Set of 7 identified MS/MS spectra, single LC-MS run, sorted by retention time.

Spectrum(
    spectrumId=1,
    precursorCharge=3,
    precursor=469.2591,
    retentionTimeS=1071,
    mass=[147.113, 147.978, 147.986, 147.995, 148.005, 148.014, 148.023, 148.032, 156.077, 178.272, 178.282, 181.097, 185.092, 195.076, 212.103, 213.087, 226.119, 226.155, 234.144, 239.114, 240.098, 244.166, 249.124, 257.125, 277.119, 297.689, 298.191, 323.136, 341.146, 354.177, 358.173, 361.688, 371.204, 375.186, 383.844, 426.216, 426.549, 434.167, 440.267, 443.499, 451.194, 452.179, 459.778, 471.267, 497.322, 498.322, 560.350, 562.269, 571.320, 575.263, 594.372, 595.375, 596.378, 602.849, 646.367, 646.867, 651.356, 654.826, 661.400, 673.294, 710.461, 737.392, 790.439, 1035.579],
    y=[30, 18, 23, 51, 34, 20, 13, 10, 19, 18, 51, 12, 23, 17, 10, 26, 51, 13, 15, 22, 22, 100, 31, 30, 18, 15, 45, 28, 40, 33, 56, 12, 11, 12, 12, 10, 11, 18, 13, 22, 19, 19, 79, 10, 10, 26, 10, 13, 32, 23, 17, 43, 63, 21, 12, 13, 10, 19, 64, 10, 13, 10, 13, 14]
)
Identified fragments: 147.113 y1, 234.144 y2, 354.177 y3-NH3, 361.688 b6(2+), 371.204 y3, 471.267 b4, 571.320 y5, 602.849 y10(2+), 646.367 y11(2+), 646.867 y11(2+) isotope, 1035.579 b9
Proposed peptide: NSIRHNLSLHSK (confidence 0.90)
Modified residues: none
Calculated mass: 1404.7586 Da
Explained intensity: 13%
Bonds covered: 8 of 11

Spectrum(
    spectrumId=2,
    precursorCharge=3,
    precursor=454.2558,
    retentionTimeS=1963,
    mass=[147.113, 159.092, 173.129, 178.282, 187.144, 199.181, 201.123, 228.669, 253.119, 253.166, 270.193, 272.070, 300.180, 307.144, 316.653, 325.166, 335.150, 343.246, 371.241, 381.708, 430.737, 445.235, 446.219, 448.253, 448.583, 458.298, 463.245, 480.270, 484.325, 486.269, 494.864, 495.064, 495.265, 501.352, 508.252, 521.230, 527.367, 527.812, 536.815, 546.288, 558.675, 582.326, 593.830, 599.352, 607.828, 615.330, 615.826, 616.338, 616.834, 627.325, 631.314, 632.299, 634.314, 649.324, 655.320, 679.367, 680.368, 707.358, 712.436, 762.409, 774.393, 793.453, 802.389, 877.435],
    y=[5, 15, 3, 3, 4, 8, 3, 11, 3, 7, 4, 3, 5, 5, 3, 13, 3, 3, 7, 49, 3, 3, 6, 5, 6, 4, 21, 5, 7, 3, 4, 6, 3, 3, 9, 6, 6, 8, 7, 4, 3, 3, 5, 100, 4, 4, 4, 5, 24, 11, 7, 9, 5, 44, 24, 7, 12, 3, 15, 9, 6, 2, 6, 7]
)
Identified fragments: 147.113 y1, 159.092 W immonium, 253.166 b2-NH3, 270.193 b2, 300.180 b5(2+), 307.144 y2, 316.653 y4-NH3(2+), 325.166 y4(2+), 343.246 a3, 371.241 b3, 381.708 y5(2+), 445.235 y3-H2O, 446.219 y3-NH3, 448.253 precursor-H2O(3+), 448.583 precursor-NH3(3+), 463.245 y3, 484.325 b4, 486.269 internal-RTLD, 527.812 b8(2+), 546.288 y8(2+), 582.326 b5-NH3, 599.352 b5, 607.828 b9(2+), 615.330 y9-H2O(2+), 615.826 y9-NH3(2+), 631.314 y4-H2O, 632.299 y4-NH3, 649.324 y4, 712.436 b6, 762.409 y5, 877.435 y6
Proposed peptide: LRTLDLWRC[Carbamidomethyl]K (confidence 0.99)
Modified residues: carbamidomethylation on C9
Calculated mass: 1359.7445 Da
Explained intensity: 65%
Bonds covered: 8 of 9

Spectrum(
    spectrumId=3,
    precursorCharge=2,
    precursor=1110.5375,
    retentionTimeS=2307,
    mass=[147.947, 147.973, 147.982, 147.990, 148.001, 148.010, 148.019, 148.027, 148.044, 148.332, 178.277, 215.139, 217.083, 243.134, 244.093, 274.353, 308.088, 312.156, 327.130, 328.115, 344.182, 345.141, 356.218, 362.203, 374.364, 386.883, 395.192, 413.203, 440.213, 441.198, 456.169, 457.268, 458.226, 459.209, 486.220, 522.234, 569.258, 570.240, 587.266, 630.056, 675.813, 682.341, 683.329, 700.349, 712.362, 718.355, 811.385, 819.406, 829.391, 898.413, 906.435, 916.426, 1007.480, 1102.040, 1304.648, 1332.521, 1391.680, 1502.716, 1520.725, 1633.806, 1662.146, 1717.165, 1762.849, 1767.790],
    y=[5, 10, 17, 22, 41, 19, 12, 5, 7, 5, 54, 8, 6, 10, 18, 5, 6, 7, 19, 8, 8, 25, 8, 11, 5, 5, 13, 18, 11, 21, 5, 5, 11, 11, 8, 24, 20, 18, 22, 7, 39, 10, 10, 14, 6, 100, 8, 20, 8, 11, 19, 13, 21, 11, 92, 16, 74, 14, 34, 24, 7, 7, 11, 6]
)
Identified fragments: 215.139 internal-TL, 217.083 internal-DT, 243.134 internal-LE, 244.093 b2, 327.130 b3-H2O, 328.115 b3-NH3, 344.182 internal-TLE, 345.141 b3, 356.218 internal-LEL, 362.203 y3, 440.213 b4-H2O, 441.198 b4-NH3, 457.268 internal-TLEL, 458.226 b4, 459.209 internal-DTLE, 522.234 y4, 569.258 b5-H2O, 570.240 b5-NH3, 587.266 b5, 682.341 b6-H2O, 683.329 b6-NH3, 700.349 b6, 718.355 y6, 811.385 b7-H2O, 819.406 y7, 829.391 b7, 898.413 b8-H2O, 906.435 y8, 916.426 b8, 1007.480 y9, 1304.648 y12, 1391.680 y13, 1502.716 b14, 1520.725 y14, 1633.806 y15, 1762.849 y16
Proposed peptide: QDTLELESPSLTSTPVC[Carbamidomethyl]SQK (confidence 0.99)
Modified residues: carbamidomethylation on C17
Calculated mass: 2219.0627 Da
Explained intensity: 67%
Bonds covered: 13 of 19

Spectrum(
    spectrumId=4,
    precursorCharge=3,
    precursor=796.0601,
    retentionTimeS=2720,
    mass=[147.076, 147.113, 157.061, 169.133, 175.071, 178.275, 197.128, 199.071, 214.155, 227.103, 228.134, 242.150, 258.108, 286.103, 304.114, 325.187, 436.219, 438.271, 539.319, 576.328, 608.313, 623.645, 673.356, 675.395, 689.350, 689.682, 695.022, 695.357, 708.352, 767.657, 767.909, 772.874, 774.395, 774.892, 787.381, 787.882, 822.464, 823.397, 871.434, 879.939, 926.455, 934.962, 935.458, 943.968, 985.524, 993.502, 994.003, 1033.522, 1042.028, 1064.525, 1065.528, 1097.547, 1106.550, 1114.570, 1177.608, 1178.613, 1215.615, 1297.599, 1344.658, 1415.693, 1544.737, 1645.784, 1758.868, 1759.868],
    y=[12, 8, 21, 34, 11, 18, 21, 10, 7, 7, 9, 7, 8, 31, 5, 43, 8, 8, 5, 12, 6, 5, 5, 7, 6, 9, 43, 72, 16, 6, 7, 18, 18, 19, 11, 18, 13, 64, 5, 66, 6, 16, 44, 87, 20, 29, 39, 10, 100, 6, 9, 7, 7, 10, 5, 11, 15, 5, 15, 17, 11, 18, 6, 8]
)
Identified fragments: 147.076 a2, 147.113 y1, 157.061 b2-H2O, 169.133 internal-PV-CO, 175.071 b2, 197.128 internal-PV, 214.155 internal-QL-CO, 227.103 internal-EP, 228.134 internal-VQ, 242.150 internal-QL, 286.103 b3-H2O, 304.114 b3, 325.187 internal-PVQ, 438.271 internal-PVQL, 539.319 internal-PVQLT, 576.328 y4, 608.313 y9(2+), 675.395 y5, 695.022 y17(3+), 695.357 y17(3+) isotope, 708.352 y11(2+), 772.874 y12(2+), 822.464 y6, 823.397 y13(2+), 871.434 y14-NH3(2+), 879.939 y14(2+), 934.962 y15-H2O(2+), 935.458 y15-NH3(2+), 943.968 y15(2+), 985.524 y7, 993.502 y16(2+), 994.003 y16(2+) isotope, 1033.522 y17-NH3(2+), 1042.028 y17(2+), 1097.547 y8-NH3, 1106.550 y18(2+), 1114.570 y8, 1215.615 y9, 1344.658 y10, 1415.693 y11, 1544.737 y12, 1645.784 y13, 1758.868 y14, 1759.868 y14 isotope
Proposed peptide: SSEPVQLTEAETEYFVRC[Carbamidomethyl]IK (confidence 0.99)
Modified residues: carbamidomethylation on C18
Calculated mass: 2385.1522 Da
Explained intensity: 84%
Bonds covered: 16 of 19
Protein match: Coatomer subunit gamma-2 (COPG2, Q9UBF2)
Protein's organism: Homo sapiens

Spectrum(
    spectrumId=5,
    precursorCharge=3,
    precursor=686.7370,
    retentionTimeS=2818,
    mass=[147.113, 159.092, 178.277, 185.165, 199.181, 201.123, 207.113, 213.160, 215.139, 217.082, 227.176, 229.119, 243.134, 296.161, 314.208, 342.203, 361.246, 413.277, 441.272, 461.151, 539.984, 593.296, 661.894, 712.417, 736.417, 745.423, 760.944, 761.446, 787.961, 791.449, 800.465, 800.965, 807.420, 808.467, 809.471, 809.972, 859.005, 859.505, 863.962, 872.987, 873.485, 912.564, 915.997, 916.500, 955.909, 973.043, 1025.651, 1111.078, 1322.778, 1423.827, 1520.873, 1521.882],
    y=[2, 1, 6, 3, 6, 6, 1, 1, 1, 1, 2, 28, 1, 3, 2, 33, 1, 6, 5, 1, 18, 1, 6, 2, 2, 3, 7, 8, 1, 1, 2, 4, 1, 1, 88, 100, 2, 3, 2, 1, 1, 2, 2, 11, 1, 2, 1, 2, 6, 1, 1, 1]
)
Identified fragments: 147.113 y1, 185.165 internal-LV-CO, 201.123 a2, 213.160 internal-LV, 215.139 internal-EL-CO, 229.119 b2, 243.134 internal-EL, 296.161 internal-PPT, 314.208 a3, 342.203 b3, 413.277 a4, 441.272 b4, 593.296 internal-PPTPAE, 661.894 y12(2+), 712.417 y13(2+), 760.944 y14(2+), 761.446 y14(2+) isotope, 800.465 y15-H2O(2+), 800.965 y15-NH3(2+), 809.471 y15(2+), 809.972 y15(2+) isotope, 859.005 y16(2+), 859.505 y16(2+) isotope, 912.564 y8, 1025.651 y9, 1322.778 y12, 1423.827 y13, 1520.873 y14, 1521.882 y14 isotope
Proposed peptide: VELVPPTPAEIPRAIQSLK (confidence 0.99)
Modified residues: none
Calculated mass: 2057.1885 Da
Explained intensity: 83%
Bonds covered: 9 of 18

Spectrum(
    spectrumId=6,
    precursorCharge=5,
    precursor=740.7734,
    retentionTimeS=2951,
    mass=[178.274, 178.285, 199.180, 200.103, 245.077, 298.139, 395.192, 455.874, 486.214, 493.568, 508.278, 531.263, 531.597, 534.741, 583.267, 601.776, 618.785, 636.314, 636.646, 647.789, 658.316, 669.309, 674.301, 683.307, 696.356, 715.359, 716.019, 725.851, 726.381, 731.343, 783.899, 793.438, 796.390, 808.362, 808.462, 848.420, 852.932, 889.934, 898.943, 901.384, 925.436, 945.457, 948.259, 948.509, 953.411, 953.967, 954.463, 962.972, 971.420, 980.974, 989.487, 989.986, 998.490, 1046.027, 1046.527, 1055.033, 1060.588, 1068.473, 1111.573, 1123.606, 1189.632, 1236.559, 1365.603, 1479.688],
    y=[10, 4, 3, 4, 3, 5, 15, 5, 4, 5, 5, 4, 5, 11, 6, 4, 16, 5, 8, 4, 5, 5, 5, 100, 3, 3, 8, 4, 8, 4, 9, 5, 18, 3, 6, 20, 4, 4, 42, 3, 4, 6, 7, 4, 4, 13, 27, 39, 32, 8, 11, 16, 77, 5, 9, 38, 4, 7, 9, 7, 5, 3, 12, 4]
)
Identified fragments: 200.103 internal-AQ, 245.077 internal-ED, 298.139 internal-PAE, 395.192 internal-PPAE, 486.214 b9(2+), 508.278 internal-PPAEL, 534.741 b10(2+), 583.267 b11(2+), 618.785 b12(2+), 674.301 b13-H2O(2+), 683.307 b13(2+), 726.381 y12(2+), 783.899 y13(2+), 796.390 b15(2+), 848.420 y14(2+), 852.932 b16(2+), 889.934 y15-H2O(2+), 898.943 y15(2+), 953.411 b9-H2O, 953.967 y16-H2O(2+), 954.463 y16-NH3(2+), 962.972 y16(2+), 971.420 b9, 989.487 y17-H2O(2+), 989.986 y17-NH3(2+), 998.490 y17(2+), 1046.027 y18-H2O(2+), 1046.527 y18-NH3(2+), 1055.033 y18(2+), 1060.588 y9, 1068.473 b10, 1111.573 y19(2+), 1189.632 y10, 1236.559 b12, 1365.603 b13
Proposed peptide: YGGQEHLDAPPAELLLAQTEDYVEYSRHGTVIK (confidence 0.90)
Modified residues: none
Calculated mass: 3698.8217 Da
Explained intensity: 80%
Bonds covered: 15 of 32

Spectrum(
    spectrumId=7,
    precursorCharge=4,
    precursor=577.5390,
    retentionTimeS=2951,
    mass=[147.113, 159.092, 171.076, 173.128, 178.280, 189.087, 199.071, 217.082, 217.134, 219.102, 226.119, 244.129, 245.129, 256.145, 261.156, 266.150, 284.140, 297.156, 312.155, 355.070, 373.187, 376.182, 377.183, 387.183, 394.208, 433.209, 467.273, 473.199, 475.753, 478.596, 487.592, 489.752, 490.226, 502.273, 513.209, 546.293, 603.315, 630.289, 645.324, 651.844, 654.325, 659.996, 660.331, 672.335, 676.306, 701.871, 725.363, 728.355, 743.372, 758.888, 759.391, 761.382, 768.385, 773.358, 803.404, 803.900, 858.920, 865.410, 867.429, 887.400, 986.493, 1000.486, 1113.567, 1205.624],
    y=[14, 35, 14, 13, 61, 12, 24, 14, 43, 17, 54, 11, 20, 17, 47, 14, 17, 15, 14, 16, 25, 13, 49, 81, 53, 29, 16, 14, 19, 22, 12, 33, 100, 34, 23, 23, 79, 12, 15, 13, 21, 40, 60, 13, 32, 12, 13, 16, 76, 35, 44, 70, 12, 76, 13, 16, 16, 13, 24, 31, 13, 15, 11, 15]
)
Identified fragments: 147.113 y1, 159.092 W immonium, 189.087 a2, 199.071 b2-H2O, 217.082 b2, 217.134 internal-PF-CO, 244.129 y2-NH3, 245.129 internal-PF, 256.145 internal-PW-CO, 261.156 y2, 284.140 internal-PW, 312.155 b3-H2O, 373.187 internal-PFQ, 376.182 y3, 387.183 y6(2+), 473.199 y4-NH3, 490.226 y4, 513.209 internal-PWND, 645.324 b11-H2O(2+), 654.325 b11(2+), 659.996 y16(3+), 660.331 y16(3+) isotope, 676.306 y5, 701.871 b12-H2O(2+), 728.355 internal-PFQFAH, 758.888 b13-H2O(2+), 759.391 b13-H2O(2+) isotope, 773.358 y6, 803.404 y13(2+), 803.900 y13(2+) isotope, 858.920 y14-NH3(2+), 867.429 y14(2+), 887.400 y7, 1000.486 y8, 1113.567 y9
Proposed peptide: ESLPFQFAHHLLNPWNDNK (confidence 0.99)
Modified residues: none
Calculated mass: 2306.1232 Da
Explained intensity: 55%
Bonds covered: 13 of 18

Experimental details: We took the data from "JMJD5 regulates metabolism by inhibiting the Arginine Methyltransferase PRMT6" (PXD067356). The study's record names Homo sapiens and Mus musculus. PAC digest on HILIC beads (KingFisher) with trypsin; nanoLC on 25 cm Aurora C18 column, 70 min gradient; Orbitrap Fusion Lumos, DIA mode (45 windows). Sample details: genotype: JMJD5 wild type. Proteolysis was carried out with trypsin. Note that the data were acquired on Orbitrap Fusion Lumos with HCD fragmentation.